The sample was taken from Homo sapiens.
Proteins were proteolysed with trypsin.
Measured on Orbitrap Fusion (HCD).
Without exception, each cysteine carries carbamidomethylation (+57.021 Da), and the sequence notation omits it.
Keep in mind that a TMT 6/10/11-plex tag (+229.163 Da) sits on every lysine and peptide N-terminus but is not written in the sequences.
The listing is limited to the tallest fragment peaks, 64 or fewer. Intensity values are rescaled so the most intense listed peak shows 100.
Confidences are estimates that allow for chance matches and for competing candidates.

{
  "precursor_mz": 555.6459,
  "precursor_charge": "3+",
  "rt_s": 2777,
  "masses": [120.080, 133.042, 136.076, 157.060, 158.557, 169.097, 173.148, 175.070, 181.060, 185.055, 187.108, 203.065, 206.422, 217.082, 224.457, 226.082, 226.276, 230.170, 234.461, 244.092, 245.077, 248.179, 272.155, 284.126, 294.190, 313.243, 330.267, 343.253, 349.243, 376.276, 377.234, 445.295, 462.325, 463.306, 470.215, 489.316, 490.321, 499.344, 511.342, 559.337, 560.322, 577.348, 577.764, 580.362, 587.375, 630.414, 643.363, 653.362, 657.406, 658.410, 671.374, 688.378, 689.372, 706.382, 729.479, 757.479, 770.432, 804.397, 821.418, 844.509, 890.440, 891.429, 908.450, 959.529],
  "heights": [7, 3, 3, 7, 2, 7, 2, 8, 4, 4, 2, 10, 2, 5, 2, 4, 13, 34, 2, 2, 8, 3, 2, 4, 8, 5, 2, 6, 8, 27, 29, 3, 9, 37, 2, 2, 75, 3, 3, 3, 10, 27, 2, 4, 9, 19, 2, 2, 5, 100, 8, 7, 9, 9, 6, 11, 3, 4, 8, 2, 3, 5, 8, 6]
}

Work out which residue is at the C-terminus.
K = lysine.

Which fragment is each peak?
b4 at 658.410 | b2 at 490.321 | y2 at 463.306 | whole tag at 230.170 | b1 at 377.234 | y1 at 376.276 | y3 at 577.348 | a4 at 630.414 | b5 at 757.479 | int(SD) at 203.065 | y3-NH3 at 560.322 | a2 at 462.325 | b3 at 587.375 | int(SD-CO) at 175.070 | y6 at 908.450 | y5 at 821.418 | a1 at 349.243 | int(DE) at 245.077 | imm F at 120.080 | int(PA) at 169.097 | y4-H2O at 688.378 | a5 at 729.479 | b7 at 959.529 | int(DE-CO) at 217.082 | y6-NH3 at 891.429 | int(SD-H2O) at 185.055 | y5-NH3 at 804.397 | int(EN-H2O) at 226.082 | y3-H2O at 559.337 | y2-H2O at 445.295 | y6-H2O at 890.440 | b6 at 844.509 | int(VS) at 187.108 | int(EN) at 244.092

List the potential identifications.
FLPAVSDENSK
Estimated probability: 99%

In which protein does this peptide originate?
28S rRNA (cytosine(4447)-C(5))-methyltransferase (NOP2, P46087), residues 31 to 41.

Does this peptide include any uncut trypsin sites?
None present.

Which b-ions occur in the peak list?
b1, b2, b3, b4, b5, b6 and b7.